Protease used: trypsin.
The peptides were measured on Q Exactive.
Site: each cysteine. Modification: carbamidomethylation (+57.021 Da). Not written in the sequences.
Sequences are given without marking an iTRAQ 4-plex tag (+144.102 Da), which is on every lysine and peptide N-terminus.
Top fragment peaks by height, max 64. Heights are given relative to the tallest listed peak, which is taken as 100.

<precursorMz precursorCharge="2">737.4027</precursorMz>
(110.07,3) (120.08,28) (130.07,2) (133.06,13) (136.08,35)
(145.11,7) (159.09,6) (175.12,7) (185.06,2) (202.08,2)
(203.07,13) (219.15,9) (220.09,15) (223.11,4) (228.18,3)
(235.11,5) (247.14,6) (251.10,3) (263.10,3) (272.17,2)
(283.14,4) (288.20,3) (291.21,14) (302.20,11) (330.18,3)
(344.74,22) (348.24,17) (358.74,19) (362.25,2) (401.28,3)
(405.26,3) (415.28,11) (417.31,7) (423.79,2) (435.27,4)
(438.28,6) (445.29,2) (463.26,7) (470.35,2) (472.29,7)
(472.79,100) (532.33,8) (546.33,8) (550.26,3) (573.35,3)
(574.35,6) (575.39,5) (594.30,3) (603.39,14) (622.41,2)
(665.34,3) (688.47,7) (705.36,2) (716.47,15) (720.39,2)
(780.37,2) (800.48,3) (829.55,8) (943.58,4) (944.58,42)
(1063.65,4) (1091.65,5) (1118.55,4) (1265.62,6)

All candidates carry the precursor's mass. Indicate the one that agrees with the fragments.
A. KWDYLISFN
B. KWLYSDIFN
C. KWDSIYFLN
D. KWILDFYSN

Choose D, KWILDFYSN. The b and y ion matches total 3 for A, 4 for B, 3 for C and 11 for D.

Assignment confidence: 99%
Peak assignments: {"immonium F": 120.08, "y(1)": 133.06, "immonium Y": 136.08, "cleaved tag": 145.11, "immonium W": 159.09, "y(2)-H2O": 202.08, "y(2)-NH3": 203.07, "y(2)": 220.09, "internal-YS-CO": 223.11, "internal-DF-CO": 235.11, "internal-YS": 251.10, "internal-DF": 263.10, "b(4)++": 415.28, "b(1)": 417.31, "b(5)++": 472.79, "b(6)++": 546.33, "a(2)": 575.39, "b(2)": 603.39, "a(3)": 688.47, "b(3)": 716.47, "b(4)": 829.55, "b(5)": 944.58, "a(6)": 1063.65, "b(6)": 1091.65}